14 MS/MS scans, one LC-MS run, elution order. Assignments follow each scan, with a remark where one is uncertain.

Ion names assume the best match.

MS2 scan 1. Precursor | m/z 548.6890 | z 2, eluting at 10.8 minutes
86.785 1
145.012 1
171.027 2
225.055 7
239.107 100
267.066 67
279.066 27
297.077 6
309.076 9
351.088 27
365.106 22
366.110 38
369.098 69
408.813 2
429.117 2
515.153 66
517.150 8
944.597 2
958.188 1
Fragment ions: none
Peptide call: no confident match
Observed mass: 1095.363 Da

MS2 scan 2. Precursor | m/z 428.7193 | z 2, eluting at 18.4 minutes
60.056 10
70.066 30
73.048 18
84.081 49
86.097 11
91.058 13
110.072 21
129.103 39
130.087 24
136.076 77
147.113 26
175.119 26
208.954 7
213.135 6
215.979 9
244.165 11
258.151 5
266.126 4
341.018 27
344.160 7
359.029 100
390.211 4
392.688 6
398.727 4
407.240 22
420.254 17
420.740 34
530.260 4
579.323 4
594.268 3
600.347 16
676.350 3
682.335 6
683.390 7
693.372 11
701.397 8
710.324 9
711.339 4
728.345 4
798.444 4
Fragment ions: none
Peptide call: no reliable match
Observed mass: 855.424 Da

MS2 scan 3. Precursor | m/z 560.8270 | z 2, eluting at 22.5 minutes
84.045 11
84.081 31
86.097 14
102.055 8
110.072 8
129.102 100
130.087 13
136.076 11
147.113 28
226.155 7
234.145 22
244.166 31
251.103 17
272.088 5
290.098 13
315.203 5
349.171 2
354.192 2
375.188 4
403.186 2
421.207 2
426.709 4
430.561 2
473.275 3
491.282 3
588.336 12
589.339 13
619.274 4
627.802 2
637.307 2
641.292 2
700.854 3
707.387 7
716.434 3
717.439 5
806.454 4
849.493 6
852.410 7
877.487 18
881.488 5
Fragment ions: y(1) +K (147.113) | y(2) +P (244.166) | y(3) +A (315.203) | b(6) (707.387) | b(6)++ (354.192) | b(7) +V (806.454) | b(8) +A (877.487) | y(1)-H2O (129.102) | y(1)-NH3 (130.087) | y(2)-H2O (226.155) | a(8) (849.493) | imm E-H2O (84.045) | imm K-NH3 (84.081) | imm E (102.055)
Peptide call: VRPQPEVAPK (80%)
Observed mass: 1119.639 Da
Apparently also in the isolation window: SSDIKPGLSSK, charge 2, m/z 559.81; its peaks: y(2) (234.145) | b(3) (290.098) | b(4) (403.186) | y(5) (491.282) | y(6) (588.336) | y(7) (716.434)

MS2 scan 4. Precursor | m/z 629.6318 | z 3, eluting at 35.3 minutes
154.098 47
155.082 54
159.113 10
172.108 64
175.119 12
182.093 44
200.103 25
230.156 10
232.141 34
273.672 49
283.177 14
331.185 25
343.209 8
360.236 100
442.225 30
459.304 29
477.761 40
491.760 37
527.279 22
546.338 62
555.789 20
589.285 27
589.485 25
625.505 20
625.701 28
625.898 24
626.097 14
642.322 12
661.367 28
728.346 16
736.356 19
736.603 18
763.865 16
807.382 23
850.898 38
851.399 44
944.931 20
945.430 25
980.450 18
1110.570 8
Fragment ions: none
Peptide call: unknown
Observed mass: 1885.874 Da

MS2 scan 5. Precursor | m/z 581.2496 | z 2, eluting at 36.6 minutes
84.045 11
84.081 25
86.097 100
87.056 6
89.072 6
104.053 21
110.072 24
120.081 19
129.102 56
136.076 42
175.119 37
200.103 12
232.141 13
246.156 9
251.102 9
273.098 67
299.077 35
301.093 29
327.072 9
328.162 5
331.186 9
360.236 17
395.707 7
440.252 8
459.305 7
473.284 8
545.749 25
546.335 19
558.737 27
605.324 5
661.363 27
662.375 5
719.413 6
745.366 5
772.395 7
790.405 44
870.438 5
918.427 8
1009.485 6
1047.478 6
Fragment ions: none
Peptide call: no confident match
Observed mass: 1160.485 Da

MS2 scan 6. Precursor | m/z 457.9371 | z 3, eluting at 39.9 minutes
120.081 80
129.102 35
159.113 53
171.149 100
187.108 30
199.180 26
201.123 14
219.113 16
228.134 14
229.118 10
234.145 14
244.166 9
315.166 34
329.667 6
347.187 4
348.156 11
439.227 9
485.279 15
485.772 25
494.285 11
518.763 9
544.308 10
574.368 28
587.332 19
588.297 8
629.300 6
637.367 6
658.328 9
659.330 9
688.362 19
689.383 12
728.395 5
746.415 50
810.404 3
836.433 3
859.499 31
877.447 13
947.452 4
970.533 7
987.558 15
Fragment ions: y(5) (574.368) | y(7) +GD (746.415) | y(8) +L (859.499) | y(9) +Q (987.558) | y(9)++ (494.285) | y(11)++ +SV (587.332) | y(1)-H2O (129.102) | y(7)-H2O (728.395) | y(9)-NH3 (970.533) | y(9)-H2O++ (485.279) | y(9)-NH3++ (485.772) | a(2) (171.149) | internal-VS-CO (159.113) | internal-VS (187.108) | internal-VQ (228.134) | internal-SVQ (315.166)
Peptide call: VVSVQLGDGTRLK (99%)
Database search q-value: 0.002
Observed mass: 1370.789 Da

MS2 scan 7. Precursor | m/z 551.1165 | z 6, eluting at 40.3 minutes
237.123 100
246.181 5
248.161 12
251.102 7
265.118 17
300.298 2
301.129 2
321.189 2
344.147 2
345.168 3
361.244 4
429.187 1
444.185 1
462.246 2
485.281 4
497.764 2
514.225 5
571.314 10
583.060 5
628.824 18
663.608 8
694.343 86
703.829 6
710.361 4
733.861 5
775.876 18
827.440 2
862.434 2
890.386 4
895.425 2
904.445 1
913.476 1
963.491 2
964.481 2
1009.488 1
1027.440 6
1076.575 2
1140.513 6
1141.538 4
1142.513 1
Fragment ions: none
Peptide call: no reliable match
Observed mass: 3300.655 Da

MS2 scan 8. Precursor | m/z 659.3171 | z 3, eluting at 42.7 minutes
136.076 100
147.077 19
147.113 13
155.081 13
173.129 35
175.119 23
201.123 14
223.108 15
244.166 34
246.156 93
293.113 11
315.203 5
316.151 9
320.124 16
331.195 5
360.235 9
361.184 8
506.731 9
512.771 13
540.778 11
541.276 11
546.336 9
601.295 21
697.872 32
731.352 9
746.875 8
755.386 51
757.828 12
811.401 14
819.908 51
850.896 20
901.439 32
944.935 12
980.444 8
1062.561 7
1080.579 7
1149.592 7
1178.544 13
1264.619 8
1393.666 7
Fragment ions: none
Peptide call: no peptide assigned
Observed mass: 1974.929 Da

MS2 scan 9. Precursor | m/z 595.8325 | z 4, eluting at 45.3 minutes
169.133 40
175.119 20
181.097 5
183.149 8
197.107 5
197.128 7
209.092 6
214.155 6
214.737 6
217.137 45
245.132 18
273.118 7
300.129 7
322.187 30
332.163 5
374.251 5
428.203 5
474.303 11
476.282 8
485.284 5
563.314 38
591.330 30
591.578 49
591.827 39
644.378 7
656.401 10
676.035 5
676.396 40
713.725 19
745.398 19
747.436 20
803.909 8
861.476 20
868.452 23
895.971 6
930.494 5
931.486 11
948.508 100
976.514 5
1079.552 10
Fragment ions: none
Peptide call: none found
Observed mass: 2379.301 Da
Some peaks fit a peptide that may have been co-isolated: LMSNALSTVTR, charge 2, m/z 596.82; its peaks: y(1) (175.119) | b(2) (245.132) | b(3) (332.163) | y(4) (476.282) | y(5) (563.314) | y(6) (676.396) | y(7) (747.436) | y(8) (861.476) | y(9) (948.508) | y(10) (1079.552)

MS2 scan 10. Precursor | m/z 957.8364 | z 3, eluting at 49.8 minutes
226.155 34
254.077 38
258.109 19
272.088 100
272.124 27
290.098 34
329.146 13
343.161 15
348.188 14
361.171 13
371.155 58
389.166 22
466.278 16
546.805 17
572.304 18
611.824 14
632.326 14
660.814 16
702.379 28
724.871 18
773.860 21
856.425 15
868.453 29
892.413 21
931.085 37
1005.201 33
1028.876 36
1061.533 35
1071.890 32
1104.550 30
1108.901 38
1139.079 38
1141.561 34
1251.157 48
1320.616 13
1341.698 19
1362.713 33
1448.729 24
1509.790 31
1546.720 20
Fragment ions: y(11)++ (572.304) | y(13) +PT (1341.698) | y(15) +PA (1509.790) | b(13)++ (632.326) | b(14) +V (1362.713)
Peptide call: SPPVSVNRNSGPAVPAPTPEGVQAVNTTK (60%)
Observed mass: 2870.487 Da

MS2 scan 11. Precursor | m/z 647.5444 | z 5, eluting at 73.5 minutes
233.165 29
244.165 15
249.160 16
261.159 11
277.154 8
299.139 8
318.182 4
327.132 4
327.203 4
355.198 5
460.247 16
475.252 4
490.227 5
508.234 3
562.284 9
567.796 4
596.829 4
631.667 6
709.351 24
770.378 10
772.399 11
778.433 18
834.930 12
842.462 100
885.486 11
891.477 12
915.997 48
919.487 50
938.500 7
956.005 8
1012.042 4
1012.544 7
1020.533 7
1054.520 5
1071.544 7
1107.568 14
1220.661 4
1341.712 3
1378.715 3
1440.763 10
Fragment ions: none
Peptide call: none found
Observed mass: 3232.686 Da
Some peaks fit a peptide that may have been co-isolated: NVSYVSAISTPIFSAQEK, charge 3, m/z 647.67; its peaks: y(4) (475.252) | y(5) (562.284) | y(6) (709.351) | y(8) (919.487) | y(9) (1020.533) | y(10) (1107.568) | y(13) (1378.715)

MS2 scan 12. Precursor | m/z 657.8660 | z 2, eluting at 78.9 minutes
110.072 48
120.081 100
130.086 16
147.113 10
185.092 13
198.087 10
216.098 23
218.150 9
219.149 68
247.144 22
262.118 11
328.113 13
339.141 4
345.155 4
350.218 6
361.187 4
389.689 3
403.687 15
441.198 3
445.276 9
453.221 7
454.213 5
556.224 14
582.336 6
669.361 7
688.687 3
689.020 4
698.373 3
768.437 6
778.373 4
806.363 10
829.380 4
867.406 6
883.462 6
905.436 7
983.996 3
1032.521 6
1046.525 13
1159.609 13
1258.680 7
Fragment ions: none
Peptide call: no confident match
Observed mass: 1313.717 Da
Some peaks fit a peptide that may have been co-isolated: VFNTTPDDLDLHVIYDVSHNIAK, charge 4, m/z 657.33; its peaks: y(1) (147.113) | y(2) (218.150) | b(2) (247.144) | b(3) (361.187) | y(4) (445.276) | y(5) (582.336) | y(7) (768.437) | y(8) (883.462) | y(9) (1046.525) | y(10) (1159.609) | y(11) (1258.680)

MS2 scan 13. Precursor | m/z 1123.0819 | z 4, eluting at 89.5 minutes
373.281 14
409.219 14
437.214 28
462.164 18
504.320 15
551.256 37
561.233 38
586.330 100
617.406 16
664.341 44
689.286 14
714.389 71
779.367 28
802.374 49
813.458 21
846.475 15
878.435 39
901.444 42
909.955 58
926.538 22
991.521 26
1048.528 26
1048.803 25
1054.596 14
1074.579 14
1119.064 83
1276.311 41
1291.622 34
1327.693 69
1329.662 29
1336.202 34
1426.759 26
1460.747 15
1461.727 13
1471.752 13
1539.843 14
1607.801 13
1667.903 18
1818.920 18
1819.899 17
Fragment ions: none
Peptide call: unidentified
Observed mass: 4488.298 Da

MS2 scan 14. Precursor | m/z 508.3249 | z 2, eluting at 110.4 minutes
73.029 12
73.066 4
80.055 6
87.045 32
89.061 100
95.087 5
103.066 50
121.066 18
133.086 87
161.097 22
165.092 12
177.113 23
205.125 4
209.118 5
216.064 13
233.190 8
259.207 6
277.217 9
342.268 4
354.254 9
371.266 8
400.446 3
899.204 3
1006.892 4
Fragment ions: none
Peptide call: unassigned
Observed mass: 1014.635 Da

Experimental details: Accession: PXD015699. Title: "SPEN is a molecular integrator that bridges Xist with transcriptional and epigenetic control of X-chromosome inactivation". The biological source of the sample is Mus musculus. Experimental condition: material: nuclear extract; extract: GFP-trap immunoprecipitate. Digested with trypsin. The fragmentation method was HCD, and the measurements were made on Q Exactive HF-X.